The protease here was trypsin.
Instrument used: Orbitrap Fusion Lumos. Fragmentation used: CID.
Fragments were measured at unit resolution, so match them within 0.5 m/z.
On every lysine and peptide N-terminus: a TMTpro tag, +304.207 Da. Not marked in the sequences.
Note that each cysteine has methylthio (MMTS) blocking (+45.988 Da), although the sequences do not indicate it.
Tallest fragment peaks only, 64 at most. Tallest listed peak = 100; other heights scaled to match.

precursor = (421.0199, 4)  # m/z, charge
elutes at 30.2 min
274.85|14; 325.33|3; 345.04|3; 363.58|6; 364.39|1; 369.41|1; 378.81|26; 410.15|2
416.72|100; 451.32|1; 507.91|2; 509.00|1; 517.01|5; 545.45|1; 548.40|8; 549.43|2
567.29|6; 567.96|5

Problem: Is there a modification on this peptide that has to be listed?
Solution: No, none.

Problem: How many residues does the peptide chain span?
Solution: 7 residues long.

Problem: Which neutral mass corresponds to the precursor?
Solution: 1680.050 Da [(m/z − 1.00728) × 4].

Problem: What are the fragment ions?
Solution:
ion	m/z
y_2 +PK	548.40
y_2²⁺	274.85
y_3²⁺ +T	325.33
b_4²⁺	517.01
b_5²⁺ +T	567.29
b_5³⁺	378.81
precursor-H2O⁴⁺	416.72
y_2 iso1	549.43

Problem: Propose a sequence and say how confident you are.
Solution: KASHTPK
Match confidence: 95%

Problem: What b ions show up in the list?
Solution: b4 and b5.

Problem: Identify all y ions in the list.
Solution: y2 and y3.

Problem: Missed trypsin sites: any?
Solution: 1, C-terminal to K1.